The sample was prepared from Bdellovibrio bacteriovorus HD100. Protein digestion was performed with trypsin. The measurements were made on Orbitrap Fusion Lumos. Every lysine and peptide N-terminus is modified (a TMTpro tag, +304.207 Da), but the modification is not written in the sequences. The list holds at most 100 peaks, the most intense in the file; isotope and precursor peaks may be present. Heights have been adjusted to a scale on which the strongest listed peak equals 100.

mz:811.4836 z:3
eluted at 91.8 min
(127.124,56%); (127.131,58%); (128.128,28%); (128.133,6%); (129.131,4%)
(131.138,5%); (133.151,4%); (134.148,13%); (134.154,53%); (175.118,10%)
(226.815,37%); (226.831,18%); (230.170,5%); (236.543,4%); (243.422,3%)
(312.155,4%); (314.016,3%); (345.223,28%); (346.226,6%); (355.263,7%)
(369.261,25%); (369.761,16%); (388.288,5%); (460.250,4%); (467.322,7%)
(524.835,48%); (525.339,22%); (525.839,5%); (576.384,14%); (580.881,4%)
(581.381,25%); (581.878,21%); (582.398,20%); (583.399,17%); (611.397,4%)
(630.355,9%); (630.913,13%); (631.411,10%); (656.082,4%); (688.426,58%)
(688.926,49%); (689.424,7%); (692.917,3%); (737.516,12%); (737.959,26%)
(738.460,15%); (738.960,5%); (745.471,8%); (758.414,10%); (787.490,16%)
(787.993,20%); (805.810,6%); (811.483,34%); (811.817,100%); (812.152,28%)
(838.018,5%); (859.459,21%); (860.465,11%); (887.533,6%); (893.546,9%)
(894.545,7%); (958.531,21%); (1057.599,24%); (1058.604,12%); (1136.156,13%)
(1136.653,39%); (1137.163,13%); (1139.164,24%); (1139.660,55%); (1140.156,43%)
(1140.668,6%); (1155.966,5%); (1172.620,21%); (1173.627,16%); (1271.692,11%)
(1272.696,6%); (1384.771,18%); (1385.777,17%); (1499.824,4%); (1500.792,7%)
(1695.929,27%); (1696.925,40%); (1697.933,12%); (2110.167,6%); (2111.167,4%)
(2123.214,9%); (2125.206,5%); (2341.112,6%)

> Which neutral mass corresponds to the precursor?
Taking the proton mass 1.00728 off the m/z and then multiplying by 3 gives 2431.429 Da.

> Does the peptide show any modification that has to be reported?
None to report.

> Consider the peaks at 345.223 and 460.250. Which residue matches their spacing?
The gap amounts to 115.027; the matching residue is aspartate (D) at residue mass 115.027.

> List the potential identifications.
KPVDLVDVVTQAVDAVR
P(correct): 0.99

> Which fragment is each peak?
tag reporter at 127.13; b(7)^2 at 688.43; tag reporter at 127.12; tag reporter at 134.15; b(7)^2 13C at 688.93; b(4)^2 at 524.84; y(16) 13C at 1696.93; precursor^3 at 811.48; y(3) at 345.22; tag reporter at 128.13; y(16) at 1695.93; b(8)^2 at 737.96; b(1)^2 at 369.26; b(5)^2 at 581.38; y(10) at 1057.60; b(4)^2 13C at 525.34; y(8) at 859.46; y(9) at 958.53; b(5)^2 13C at 581.88; y(11) at 1172.62; b(9)^2 13C at 787.99; y(13) at 1384.77; y(13) 13C at 1385.78; b(9)^2 at 787.49; b(1)^2 13C at 369.76; y(11) 13C at 1173.63; b(8)^2 13C at 738.46; b(6)^2 at 630.91; tag reporter at 134.15; y(16) 13C2 at 1697.93; b(1) at 737.52; y(10) 13C at 1058.60; y(8) 13C at 860.47; y(12) at 1271.69; b(6)^2 13C at 631.41; y(7) at 758.41; y(1) at 175.12; y(6) at 630.36; b(3)^2 at 467.32; b(7)^2 13C2 at 689.42; precursor-17^3 at 805.81; tag reporter at 128.13; y(3) 13C at 346.23; y(12) 13C at 1272.70; b(4)^2 13C2 at 525.84; b(10)^2 at 838.02; b(8)^2 13C2 at 738.96; tag reporter at 131.14; internal PVD at 312.16; tag reporter at 129.13; tag reporter at 133.15; y(4) at 460.25

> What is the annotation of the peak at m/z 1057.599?
The peak at m/z 1057.599 comes from y(10), that is, the last 10 residues (VVTQAVDAVR), charge 1+.